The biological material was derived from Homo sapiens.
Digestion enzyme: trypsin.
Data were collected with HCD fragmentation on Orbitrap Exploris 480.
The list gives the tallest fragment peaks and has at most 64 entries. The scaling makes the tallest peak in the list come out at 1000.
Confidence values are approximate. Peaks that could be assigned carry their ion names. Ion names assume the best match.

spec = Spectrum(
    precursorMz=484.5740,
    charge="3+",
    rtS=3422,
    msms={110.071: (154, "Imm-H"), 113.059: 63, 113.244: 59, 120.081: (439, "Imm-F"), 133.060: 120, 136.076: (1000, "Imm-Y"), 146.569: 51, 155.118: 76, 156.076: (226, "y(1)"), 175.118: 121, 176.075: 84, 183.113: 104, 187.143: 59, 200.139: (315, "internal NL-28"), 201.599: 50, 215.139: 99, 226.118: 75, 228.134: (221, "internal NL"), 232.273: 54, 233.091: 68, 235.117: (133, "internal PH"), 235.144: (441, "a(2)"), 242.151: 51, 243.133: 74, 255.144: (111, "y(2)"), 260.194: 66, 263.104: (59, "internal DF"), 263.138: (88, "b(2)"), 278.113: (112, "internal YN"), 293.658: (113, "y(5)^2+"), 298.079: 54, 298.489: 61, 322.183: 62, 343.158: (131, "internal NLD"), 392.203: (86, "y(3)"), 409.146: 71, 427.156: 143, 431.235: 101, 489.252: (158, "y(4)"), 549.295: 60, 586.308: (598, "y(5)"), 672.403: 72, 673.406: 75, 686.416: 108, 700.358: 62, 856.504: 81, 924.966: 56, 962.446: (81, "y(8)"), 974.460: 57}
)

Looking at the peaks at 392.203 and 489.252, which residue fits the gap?
The residue mass of proline (P) is 97.053, which matches the gap of 97.049.

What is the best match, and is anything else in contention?
1. VYNLDFNPPHVH (confidence 99%)

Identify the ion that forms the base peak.
At m/z 136.076: Imm-Y, corresponding to the immonium ion of tyrosine.

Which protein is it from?
Adenylate kinase 4, mitochondrial (AK4, P27144), residues 135 to 146.

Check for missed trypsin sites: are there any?
Zero missed sites.

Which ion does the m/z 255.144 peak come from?
The ion y(2) accounts for m/z 255.144: the last 2 residues (VH), charge 1+.